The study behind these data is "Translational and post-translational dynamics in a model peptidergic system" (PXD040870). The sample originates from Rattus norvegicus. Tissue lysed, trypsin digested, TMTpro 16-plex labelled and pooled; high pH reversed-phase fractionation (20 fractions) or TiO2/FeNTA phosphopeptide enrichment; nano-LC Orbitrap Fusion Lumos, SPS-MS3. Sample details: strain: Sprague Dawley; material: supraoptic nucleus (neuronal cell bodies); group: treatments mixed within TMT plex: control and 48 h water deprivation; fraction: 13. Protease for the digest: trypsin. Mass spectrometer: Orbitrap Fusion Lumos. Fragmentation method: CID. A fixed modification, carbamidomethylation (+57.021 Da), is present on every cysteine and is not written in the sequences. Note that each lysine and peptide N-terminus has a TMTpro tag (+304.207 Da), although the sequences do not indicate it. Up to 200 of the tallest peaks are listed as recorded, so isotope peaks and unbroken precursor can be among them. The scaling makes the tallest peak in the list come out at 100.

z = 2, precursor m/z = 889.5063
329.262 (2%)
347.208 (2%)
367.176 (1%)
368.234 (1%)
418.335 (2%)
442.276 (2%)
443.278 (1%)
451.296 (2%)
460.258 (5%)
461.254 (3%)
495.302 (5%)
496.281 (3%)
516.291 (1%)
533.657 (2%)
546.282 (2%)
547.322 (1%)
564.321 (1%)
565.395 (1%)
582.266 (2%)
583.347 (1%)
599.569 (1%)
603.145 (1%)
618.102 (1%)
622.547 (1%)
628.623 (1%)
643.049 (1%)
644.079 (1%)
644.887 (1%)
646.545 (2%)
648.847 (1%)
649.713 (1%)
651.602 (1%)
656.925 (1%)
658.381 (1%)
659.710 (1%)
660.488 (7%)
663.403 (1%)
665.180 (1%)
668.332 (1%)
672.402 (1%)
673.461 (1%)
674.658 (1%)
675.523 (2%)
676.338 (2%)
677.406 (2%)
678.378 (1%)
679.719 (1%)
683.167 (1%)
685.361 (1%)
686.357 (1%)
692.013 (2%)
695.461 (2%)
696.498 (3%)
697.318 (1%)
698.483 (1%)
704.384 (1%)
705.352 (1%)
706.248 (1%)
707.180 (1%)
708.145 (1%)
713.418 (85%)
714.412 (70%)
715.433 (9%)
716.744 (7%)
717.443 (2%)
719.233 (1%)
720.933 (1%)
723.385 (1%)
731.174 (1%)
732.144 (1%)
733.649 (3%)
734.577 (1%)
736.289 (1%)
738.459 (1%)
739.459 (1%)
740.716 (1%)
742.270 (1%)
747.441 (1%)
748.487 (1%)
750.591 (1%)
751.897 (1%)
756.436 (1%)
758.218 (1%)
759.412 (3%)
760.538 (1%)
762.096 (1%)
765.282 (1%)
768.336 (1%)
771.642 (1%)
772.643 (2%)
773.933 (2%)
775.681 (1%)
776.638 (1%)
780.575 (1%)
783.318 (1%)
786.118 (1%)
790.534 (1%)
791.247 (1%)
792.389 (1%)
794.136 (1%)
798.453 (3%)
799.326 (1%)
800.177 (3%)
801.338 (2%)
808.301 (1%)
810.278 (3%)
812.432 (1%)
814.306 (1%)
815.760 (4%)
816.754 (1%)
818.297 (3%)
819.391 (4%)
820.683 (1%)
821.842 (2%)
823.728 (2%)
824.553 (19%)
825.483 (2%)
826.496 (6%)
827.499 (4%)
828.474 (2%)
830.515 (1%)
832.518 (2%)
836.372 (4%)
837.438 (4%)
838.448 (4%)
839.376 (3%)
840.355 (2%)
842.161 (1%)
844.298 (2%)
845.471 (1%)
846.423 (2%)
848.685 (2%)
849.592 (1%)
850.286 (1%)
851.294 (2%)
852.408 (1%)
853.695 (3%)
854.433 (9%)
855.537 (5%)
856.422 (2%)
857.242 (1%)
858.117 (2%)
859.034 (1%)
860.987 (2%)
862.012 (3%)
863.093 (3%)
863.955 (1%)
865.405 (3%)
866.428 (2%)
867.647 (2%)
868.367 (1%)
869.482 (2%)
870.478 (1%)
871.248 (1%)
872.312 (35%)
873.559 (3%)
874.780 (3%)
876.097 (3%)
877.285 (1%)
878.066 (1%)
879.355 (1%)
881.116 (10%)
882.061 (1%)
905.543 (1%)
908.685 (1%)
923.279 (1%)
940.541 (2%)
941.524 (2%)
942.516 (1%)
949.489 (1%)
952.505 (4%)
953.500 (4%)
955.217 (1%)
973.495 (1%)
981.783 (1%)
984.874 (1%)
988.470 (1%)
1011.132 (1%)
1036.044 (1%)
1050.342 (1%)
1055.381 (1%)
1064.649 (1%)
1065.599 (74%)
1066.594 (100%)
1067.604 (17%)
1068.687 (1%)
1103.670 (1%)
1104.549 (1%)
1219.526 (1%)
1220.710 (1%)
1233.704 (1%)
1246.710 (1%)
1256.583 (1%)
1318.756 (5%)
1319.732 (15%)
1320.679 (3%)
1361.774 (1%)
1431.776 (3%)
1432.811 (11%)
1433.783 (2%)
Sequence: LQEYNIPGVIQSL, toss-up, 50%
Peak labels: 442.28 (y4-18) | 443.28 (y4-18 isotope) | 460.26 (y4) | 461.25 (y4 isotope) | 658.38 (b3-17) | 713.42 (y7) | 714.41 (y7 isotope) | 826.50 (y8) | 827.50 (y8 isotope) | 940.54 (y9) | 952.51 (b5) | 953.50 (b5 isotope) | 1065.60 (b6) | 1318.76 (b9) | 1431.78 (b10)